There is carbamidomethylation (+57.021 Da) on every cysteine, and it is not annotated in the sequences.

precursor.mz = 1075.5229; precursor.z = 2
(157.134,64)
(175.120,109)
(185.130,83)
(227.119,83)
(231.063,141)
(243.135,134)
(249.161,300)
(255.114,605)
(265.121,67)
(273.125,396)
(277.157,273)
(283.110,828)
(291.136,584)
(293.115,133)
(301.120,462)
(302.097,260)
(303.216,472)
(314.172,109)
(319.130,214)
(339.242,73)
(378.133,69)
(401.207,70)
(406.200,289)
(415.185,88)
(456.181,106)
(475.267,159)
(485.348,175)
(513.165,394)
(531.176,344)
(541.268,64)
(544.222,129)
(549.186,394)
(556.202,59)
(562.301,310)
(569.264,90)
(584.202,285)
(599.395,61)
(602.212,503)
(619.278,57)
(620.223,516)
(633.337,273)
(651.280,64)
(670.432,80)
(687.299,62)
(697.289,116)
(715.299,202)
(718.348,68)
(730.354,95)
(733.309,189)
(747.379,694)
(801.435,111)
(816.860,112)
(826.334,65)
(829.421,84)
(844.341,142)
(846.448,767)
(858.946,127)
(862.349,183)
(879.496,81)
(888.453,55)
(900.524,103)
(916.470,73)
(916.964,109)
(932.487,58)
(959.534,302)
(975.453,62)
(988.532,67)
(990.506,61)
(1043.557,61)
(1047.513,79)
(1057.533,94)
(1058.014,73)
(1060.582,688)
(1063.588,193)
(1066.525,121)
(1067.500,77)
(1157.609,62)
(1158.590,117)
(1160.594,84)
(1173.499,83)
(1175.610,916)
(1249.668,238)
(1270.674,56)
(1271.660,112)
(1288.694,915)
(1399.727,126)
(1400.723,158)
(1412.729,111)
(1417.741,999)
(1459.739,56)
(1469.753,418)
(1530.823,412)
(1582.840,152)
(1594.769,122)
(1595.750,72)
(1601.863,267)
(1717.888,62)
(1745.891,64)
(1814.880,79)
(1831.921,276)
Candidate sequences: not identified

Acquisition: Derived from Bombyx mori. Conditions of this sample: material: whole animal; time: egg, freshly laid (white); stage: egg. The digesting enzyme was trypsin. Fragment spectra were generated by HCD and measured on Orbitrap Exploris 480.